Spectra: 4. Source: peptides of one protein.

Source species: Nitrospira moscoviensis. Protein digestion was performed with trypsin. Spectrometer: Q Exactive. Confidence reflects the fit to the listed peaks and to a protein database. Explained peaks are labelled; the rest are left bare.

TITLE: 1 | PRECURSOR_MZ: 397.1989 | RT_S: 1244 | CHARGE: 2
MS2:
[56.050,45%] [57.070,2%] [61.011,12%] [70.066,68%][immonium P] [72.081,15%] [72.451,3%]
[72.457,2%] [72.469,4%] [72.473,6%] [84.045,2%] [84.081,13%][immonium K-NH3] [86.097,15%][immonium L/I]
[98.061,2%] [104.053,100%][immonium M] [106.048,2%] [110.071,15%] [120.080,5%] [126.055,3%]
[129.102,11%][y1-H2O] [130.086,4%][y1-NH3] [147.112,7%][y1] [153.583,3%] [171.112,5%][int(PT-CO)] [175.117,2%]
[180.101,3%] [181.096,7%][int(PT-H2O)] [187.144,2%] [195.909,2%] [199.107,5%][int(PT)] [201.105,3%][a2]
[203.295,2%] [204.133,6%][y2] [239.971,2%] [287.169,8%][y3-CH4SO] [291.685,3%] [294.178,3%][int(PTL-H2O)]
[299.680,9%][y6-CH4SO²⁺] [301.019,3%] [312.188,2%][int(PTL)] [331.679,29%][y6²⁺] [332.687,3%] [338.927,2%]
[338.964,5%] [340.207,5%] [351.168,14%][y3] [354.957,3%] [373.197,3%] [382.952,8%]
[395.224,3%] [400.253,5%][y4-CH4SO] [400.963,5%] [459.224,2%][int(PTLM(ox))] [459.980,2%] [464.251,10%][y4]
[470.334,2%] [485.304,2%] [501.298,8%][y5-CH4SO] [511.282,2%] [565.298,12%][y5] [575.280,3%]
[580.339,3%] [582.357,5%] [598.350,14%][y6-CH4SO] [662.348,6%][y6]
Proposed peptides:
#1 MPTLM(ox)GK: 99%

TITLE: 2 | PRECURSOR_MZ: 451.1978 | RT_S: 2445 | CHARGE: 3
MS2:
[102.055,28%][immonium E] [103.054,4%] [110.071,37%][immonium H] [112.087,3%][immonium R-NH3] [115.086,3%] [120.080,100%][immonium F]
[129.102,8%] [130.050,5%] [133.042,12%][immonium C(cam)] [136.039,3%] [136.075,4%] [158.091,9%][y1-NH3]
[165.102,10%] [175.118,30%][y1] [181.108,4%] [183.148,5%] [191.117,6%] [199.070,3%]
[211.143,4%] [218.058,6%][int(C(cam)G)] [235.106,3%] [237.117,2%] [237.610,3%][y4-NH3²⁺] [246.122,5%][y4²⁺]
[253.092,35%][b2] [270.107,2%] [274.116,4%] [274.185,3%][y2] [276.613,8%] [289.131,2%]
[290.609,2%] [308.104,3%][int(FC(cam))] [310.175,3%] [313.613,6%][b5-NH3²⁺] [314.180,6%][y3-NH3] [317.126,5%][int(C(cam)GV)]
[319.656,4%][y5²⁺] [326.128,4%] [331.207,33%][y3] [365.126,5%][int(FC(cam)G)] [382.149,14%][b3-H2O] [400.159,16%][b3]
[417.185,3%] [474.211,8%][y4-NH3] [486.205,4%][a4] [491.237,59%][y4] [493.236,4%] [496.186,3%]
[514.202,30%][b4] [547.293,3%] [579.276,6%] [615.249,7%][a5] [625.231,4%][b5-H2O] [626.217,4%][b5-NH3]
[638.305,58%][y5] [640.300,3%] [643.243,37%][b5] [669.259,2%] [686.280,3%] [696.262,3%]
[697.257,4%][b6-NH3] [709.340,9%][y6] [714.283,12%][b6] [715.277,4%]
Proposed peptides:
#1 HDFNEAFC(cam)GVR: 99%

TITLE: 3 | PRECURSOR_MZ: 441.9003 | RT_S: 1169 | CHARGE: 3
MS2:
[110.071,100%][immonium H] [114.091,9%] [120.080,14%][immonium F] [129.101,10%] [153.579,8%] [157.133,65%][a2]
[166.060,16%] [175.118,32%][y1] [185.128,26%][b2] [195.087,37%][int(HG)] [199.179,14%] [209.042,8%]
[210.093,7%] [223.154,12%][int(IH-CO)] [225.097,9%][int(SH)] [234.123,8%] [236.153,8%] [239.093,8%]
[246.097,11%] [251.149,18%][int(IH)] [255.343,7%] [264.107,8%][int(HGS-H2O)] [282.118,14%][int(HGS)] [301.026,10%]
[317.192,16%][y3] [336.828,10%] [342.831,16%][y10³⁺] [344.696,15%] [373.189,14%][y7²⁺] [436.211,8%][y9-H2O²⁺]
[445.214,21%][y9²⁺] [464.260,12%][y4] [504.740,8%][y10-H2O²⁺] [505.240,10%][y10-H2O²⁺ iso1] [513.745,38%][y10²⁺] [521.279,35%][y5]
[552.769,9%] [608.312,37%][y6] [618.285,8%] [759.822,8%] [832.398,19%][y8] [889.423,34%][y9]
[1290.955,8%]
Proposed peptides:
#1 ALIHGSHSGFAAR: 99%

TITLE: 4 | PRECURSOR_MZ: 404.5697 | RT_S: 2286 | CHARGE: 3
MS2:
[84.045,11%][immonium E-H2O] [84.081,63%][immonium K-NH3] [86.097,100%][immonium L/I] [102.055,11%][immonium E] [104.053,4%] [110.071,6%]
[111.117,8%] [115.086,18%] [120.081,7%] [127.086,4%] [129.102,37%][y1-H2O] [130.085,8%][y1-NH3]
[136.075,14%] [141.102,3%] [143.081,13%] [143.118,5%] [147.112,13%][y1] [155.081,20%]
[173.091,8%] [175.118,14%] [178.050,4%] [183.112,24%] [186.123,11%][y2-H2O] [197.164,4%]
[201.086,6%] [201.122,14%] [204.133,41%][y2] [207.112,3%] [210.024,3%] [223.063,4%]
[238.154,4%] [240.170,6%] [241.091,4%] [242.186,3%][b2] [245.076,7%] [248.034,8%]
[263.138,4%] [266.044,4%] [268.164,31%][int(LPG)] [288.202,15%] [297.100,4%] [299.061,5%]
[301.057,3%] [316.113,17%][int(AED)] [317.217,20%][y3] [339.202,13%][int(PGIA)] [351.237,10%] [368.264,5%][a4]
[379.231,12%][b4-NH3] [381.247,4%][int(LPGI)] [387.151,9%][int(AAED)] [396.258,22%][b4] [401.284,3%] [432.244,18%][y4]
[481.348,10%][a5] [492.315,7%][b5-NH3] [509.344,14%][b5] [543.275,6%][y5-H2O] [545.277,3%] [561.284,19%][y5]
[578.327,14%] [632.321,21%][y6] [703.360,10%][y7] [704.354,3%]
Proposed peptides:
#1 KLPGIAAEDIGK: 99%

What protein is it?
NmrA-like family domain-containing protein 1 (NMRAL, A0A0K2GHQ7).

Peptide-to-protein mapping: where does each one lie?
ALIHGSHSGFAAR (23-35), MPTLMGK (130-136), KLPGIAAEDIGK (196-207), HDFNEAFCGVR (277-287).

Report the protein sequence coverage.
Sequence coverage is 14% (43 of 316 residues).